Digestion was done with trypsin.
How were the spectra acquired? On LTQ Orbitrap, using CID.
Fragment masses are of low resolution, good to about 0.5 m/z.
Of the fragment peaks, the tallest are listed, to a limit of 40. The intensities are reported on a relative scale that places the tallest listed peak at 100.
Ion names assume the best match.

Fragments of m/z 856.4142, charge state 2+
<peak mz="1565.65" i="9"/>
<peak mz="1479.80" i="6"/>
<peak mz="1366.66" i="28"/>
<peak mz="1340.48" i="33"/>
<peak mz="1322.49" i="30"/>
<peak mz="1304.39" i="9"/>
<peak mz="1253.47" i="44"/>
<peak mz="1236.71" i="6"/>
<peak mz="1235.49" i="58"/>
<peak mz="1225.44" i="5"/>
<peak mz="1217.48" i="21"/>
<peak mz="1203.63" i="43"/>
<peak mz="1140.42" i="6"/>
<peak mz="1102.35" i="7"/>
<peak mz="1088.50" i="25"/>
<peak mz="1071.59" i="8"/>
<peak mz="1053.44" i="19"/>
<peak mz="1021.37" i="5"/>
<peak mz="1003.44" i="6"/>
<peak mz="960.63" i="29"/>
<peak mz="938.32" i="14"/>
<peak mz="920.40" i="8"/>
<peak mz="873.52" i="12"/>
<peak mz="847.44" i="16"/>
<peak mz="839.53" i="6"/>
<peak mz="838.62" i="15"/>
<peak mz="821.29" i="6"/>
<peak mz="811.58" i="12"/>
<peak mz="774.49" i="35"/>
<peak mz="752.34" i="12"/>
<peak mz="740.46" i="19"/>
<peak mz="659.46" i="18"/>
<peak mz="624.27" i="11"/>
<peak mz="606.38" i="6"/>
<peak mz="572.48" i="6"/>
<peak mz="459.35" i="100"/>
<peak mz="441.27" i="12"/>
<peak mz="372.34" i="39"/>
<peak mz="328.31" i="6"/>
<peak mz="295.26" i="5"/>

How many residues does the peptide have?
Length: 15 residues.

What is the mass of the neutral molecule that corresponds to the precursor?
1710.814 Da, from (m/z − 1.00728) × 2.

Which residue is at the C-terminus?
The residue is lysine (K).

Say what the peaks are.
y_3 +PQK = 372.34, y_4 +S = 459.35, y_5 +I = 572.48, y_6 +S = 659.46, y_7 +D = 774.49, y_8 +V = 873.52, y_9 +S = 960.63, y_10 +Q = 1088.50, y_11 +D = 1203.63, y_12 +Y = 1366.66, y_13 +L = 1479.80, y_13++ = 740.46, b_5 = 624.27, b_6 +Q = 752.34, b_8 +SV = 938.32, b_9 +D = 1053.44, b_10 +S = 1140.42, b_11 +I = 1253.47, b_12 +S = 1340.48, b_14 +PQ = 1565.65, y_4-H2O = 441.27, y_10-NH3 = 1071.59, b_3-H2O = 328.31, b_5-H2O = 606.38, b_7-H2O = 821.29, b_8-H2O = 920.40, b_11-H2O = 1235.49, b_12-H2O = 1322.49, prec-H2O++ = 847.44

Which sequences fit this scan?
{"MTLYDQSVDSISPQK": 0.99}